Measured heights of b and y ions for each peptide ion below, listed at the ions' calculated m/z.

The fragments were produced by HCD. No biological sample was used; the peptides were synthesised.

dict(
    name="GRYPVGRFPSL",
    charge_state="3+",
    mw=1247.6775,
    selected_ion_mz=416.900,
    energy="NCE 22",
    mzs=np.array([132.102, 189.100, 214.130, 219.134, 237.627, 287.161, 315.672, 316.187, 377.193, 393.722, 436.753, 463.255, 467.256, 474.246, 515.783, 518.285, 559.299, 573.314, 619.356, 676.378, 775.446]),
    intensities=np.array([137, 3, 12, 5, 44, 23, 3, 20, 263, 40, 3, 7, 237, 10, 6, 4, 999, 14, 7, 309, 19]),
    assignment=["y1", "b3^2+", "b2", "y2", "b4^2+", "b5^2+", "b6^2+", "y3", "b3", "b7^2+", "y8^2+", "y4", "b8^2+", "b4", "b9^2+", "y9^2+", "b10^2+", "b5", "y5", "y6", "y7"]
)

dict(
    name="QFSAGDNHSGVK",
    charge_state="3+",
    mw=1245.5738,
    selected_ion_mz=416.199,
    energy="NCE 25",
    mzs=np.array([147.113, 246.181, 264.150, 276.134, 303.203, 321.172, 378.685, 390.235, 407.196, 434.203, 442.715, 486.231, 491.225, 527.294, 550.741, 559.765, 641.337, 756.363, 813.385, 884.422, 971.454]),
    intensities=np.array([208, 24, 62, 41, 52, 239, 83, 151, 999, 28, 592, 819, 19, 66, 45, 88, 53, 32, 176, 31, 14]),
    assignment=["y1", "y2", "y5^2+", "b2", "y3", "y6^2+", "y7^2+", "y4", "y8^2+", "b4", "y9^2+", "y10^2+", "b5", "y5", "b11^2+", "y11^2+", "y6", "y7", "y8", "y9", "y10"]
)

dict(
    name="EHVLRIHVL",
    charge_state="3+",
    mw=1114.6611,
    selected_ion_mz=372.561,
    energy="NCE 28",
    mzs=np.array([132.102, 231.170, 267.109, 318.185, 319.211, 366.177, 368.229, 374.727, 375.753, 425.287, 443.256, 481.313, 492.791, 493.817, 635.362, 637.414, 748.446, 750.498, 849.567, 885.505]),
    intensities=np.array([854, 383, 615, 118, 58, 213, 42, 93, 146, 384, 999, 11, 380, 190, 209, 194, 365, 135, 60, 198]),
    assignment=["y1", "y2", "b2", "b5^2+", "y5^2+", "b3", "y3", "b6^2+", "y6^2+", "y7^2+", "b7^2+", "y4", "b8^2+", "y8^2+", "b5", "y5", "b6", "y6", "y7", "b7"]
)

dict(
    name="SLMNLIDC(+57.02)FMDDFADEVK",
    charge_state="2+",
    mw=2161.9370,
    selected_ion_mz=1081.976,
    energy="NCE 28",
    mzs=np.array([147.113, 201.123, 246.181, 332.164, 375.224, 446.207, 490.251, 559.291, 561.288, 672.375, 708.356, 787.402, 802.834, 823.383, 859.376, 916.398, 938.410, 981.918, 1069.451, 1094.501, 1216.519, 1376.550, 1491.577, 1604.661]),
    intensities=np.array([86, 281, 135, 123, 107, 378, 204, 742, 236, 208, 290, 66, 31, 204, 32, 29, 371, 98, 468, 26, 372, 354, 999, 371]),
    assignment=["y1", "b2", "y2", "b3", "y3", "b4", "y4", "b5", "y5", "b6", "y6", "b7", "y13^2+", "y7", "y14^2+", "y15^2+", "y8", "y16^2+", "y9", "b9", "y10", "y11", "y12", "y13"]
)

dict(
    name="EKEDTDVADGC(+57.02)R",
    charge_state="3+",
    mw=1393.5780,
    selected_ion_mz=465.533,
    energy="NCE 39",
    mzs=np.array([175.119, 258.145, 335.150, 387.187, 392.171, 502.214, 507.198, 578.235, 603.262, 677.304, 718.289, 792.331, 817.357]),
    intensities=np.array([282, 66, 43, 82, 999, 54, 585, 581, 18, 58, 194, 6, 19]),
    assignment=["y1", "b2", "y2", "b3", "y3", "b4", "y4", "y5", "b5", "y6", "b6", "y7", "b7"]
)